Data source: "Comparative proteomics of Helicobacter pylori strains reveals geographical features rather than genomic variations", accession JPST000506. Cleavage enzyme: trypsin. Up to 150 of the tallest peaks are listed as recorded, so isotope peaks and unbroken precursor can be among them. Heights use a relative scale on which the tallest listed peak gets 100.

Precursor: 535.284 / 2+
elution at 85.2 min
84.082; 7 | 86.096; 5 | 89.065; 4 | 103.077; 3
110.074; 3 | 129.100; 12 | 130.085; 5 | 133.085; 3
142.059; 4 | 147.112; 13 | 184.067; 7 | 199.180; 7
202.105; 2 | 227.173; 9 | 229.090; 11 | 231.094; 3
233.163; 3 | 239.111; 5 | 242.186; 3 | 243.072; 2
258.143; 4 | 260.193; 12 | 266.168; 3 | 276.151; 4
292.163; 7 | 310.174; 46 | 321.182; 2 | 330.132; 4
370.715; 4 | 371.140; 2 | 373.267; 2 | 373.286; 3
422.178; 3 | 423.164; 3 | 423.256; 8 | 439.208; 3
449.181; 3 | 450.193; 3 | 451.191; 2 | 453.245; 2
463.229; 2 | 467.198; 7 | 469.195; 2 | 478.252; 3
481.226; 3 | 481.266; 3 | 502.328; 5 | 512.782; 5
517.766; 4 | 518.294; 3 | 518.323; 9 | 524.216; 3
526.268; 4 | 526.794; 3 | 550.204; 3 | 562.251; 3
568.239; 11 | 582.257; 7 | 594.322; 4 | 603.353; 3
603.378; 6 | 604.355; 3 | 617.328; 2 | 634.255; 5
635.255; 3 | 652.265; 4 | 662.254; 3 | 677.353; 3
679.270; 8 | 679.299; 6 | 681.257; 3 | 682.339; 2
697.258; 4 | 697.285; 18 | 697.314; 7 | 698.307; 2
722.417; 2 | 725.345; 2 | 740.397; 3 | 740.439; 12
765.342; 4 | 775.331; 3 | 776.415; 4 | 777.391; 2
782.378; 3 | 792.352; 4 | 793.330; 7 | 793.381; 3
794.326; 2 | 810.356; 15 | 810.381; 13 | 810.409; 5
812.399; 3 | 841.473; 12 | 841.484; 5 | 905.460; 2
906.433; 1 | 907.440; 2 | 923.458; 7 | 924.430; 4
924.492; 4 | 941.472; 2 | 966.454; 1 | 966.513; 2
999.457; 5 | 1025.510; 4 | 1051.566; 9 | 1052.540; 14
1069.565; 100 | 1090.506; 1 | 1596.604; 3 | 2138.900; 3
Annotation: y1 147.11, y2 260.19, y3 373.29, y4 502.33, y5 603.38, y6 740.44, y6++ 370.72, y7 841.47, y8++ 478.25, b2 229.09, b4 467.20, b5 568.24, b6 697.29, b7 810.38, b8 923.46, y1-NH3 130.09, y2-H2O 242.19, y6-H2O 722.42, b4-H2O 449.18, b6-H2O 679.27, b7-H2O 792.35, b7-NH3 793.33, b8-H2O 905.46, b8-NH3 906.43, a7 782.38, prec-H2O++ 526.27, prec 1069.57, imm(K-NH3) 84.08, imm(L/I) 86.10, imm(H) 110.07, b7-NH3 isotope 794.33
Proposed peptides:
  (+57.02)-GNTHTEILK (confidence 0.75)
  other (confidence 0.25)